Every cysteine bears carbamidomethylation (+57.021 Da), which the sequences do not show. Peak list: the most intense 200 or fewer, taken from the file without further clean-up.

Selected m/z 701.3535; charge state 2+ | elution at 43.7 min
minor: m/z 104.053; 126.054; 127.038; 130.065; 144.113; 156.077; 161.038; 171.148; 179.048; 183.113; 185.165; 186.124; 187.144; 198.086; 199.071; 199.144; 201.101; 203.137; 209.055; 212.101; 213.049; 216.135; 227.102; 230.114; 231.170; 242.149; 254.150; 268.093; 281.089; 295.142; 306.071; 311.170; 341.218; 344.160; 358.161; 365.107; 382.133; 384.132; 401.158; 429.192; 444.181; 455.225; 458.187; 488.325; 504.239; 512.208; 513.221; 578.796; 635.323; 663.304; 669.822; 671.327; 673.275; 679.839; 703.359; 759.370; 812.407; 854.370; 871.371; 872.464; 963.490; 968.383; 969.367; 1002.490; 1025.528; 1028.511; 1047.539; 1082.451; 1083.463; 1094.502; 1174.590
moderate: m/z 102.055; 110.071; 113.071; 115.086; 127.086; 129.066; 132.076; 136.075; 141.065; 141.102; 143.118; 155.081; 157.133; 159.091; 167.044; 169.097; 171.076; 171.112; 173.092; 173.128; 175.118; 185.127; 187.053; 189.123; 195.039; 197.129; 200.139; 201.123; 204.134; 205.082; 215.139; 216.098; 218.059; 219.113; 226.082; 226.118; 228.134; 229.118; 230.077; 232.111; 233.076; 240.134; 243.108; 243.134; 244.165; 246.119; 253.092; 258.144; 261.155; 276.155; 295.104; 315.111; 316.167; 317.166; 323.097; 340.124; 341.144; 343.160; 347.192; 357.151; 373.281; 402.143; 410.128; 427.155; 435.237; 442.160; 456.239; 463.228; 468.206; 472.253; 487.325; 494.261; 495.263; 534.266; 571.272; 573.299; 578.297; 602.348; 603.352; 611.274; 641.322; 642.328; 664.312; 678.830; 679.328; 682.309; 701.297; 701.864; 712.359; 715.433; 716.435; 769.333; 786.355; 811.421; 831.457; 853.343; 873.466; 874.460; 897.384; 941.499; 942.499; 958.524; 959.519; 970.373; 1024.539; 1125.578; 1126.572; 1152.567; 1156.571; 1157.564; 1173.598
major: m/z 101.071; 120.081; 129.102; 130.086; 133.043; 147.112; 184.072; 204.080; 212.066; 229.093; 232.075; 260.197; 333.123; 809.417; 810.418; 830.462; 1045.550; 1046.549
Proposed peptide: NNQSQDLDNLIK [0.99]
Formula: C57H96N18O23; Mass error: +2.1 ppm; Backbone bonds with an ion: 10 of 11; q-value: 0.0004; Species: Homo sapiens
Peak labels: {"147.112": "y(1)", "260.197": "y(2)", "373.281": "y(3)", "487.325": "y(4)", "602.348": "y(5)", "715.433": "y(6)", "830.462": "y(7)", "958.524": "y(8)", "1045.550": "y(9)", "1173.598": "y(10)", "229.093": "b(2)", "357.151": "b(3)", "444.181": "b(4)", "129.102": "y(1)-H2O", "130.086": "y(1)-NH3", "941.499": "y(8)-NH3", "1028.511": "y(9)-NH3", "1156.571": "y(10)-NH3", "578.297": "y(10)-H2O^2", "635.323": "y(11)-H2O^2", "212.066": "b(2)-NH3", "340.124": "b(3)-NH3", "427.155": "b(4)-NH3", "201.101": "a(2)", "341.218": "NLI internal", "343.160": "LDN internal", "458.187": "DLDN internal", "101.071": "Imm-Q", "344.160": "LDN internal 13C", "488.325": "y(4) 13C", "578.796": "y(10)-H2O^2 13C", "603.352": "y(5) 13C", "716.435": "y(6) 13C", "942.499": "y(8)-NH3 13C", "959.519": "y(8) 13C", "1046.549": "y(9) 13C"}

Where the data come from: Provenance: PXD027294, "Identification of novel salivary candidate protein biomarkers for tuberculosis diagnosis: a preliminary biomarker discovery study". Sample source (organism): Homo sapiens. Sample details: material: saliva. Digestion was done with trypsin. These are HCD spectra acquired on Q Exactive.